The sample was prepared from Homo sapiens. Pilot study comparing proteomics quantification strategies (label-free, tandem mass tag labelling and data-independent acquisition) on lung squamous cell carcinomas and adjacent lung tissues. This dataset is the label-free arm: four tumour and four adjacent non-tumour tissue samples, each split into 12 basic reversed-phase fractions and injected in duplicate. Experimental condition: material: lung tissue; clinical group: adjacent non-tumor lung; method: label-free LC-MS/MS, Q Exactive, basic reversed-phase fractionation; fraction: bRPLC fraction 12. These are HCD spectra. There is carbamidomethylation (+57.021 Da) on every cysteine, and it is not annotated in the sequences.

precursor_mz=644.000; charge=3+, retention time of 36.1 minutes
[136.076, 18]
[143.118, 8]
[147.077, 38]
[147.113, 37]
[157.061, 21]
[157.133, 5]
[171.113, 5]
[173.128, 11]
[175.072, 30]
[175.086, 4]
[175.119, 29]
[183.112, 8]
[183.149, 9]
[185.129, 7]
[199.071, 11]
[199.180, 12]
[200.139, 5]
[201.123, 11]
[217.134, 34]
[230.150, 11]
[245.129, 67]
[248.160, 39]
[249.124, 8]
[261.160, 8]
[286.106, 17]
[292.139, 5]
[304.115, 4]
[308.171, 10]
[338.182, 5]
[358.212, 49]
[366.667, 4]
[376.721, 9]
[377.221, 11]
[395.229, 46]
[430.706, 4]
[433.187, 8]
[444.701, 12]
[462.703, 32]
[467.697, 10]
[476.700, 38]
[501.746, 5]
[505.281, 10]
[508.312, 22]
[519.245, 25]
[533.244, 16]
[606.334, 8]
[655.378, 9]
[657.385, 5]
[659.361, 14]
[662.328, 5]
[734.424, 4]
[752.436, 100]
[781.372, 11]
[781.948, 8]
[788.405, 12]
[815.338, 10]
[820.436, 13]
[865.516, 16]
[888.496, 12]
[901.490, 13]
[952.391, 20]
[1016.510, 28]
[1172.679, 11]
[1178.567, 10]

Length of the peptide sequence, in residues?
Residues: 17.

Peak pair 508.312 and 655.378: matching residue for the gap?
The separation is 147.066, consistent with phenylalanine (F) at residue mass 147.068.

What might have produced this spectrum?
SSEAM(+15.99)HVGHLIPFIFTK
Assignment confidence: firm

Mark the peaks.
147.077 a2 | 147.113 y1 | 157.061 b2-18 | 175.072 b2 | 217.134 internal PF-28 | 230.150 y2-18 | 245.129 internal PF | 248.160 y2 | 249.124 internal FT | 261.160 internal FI | 286.106 b3-18 | 304.115 b3 | 308.171 internal GHL | 358.212 internal IPF | 376.721 y6^2+ | 377.221 y3-18 | 395.229 y3 | 467.697 b9-18^2+ | 476.700 b9^2+ | 505.281 internal PFIF | 508.312 y4 | 533.244 b10^2+ | 655.378 y5 | 734.424 y6-18 | 752.436 y6 | 815.338 b8 | 865.516 y7 | 952.391 b9 | 1172.679 y10 | 1178.567 b11

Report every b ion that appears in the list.
b2, b3, b8, b9, b10 and b11.

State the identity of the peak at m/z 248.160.
At m/z 248.160 the ion is y2, which denotes the last 2 residues (TK), charge 1+.